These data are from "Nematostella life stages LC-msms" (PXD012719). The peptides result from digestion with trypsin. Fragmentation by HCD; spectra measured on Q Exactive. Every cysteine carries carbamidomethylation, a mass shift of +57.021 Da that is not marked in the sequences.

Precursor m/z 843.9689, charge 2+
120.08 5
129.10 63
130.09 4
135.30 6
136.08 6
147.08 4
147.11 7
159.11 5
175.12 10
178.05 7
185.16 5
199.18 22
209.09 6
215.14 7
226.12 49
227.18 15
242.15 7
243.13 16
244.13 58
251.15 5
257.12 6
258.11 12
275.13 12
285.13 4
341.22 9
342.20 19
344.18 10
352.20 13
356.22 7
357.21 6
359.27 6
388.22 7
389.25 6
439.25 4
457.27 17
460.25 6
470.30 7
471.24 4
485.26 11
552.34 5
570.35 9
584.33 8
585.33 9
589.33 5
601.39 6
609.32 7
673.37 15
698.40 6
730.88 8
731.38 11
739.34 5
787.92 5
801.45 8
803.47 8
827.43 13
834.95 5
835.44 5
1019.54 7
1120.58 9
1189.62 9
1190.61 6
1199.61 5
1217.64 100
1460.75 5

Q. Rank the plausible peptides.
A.
1. LLDKPTSETLAEITR: 99%

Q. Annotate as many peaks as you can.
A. y1 = 175.12, a2 = 199.18, b2 = 227.18, b3 = 342.20, internal ETL = 344.18, internal LDK = 357.21, y3 = 389.25, b4 = 470.30, b11 2+ = 585.33, y5 = 589.33, y11 2+ = 609.32, y12 2+ = 673.37, y13 2+ = 730.88, y13 2+ isotope = 731.38, y7 = 803.47, parent-H2O 2+ = 834.95, y9 = 1019.54, y10 = 1120.58, y11 = 1217.64, y13 = 1460.75

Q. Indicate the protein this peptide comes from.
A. TOG domain-containing protein (NEMVEDRAFT_v1g168356, A7SAH1), residues 1290 to 1304.

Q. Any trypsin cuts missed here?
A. Missed cleavages: none.

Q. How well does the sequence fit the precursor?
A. m/z calculated: 843.9673. Resulting error: +1.9 ppm.

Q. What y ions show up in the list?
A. y1, y3, y5, y7, y9, y10, y11, y12 and y13.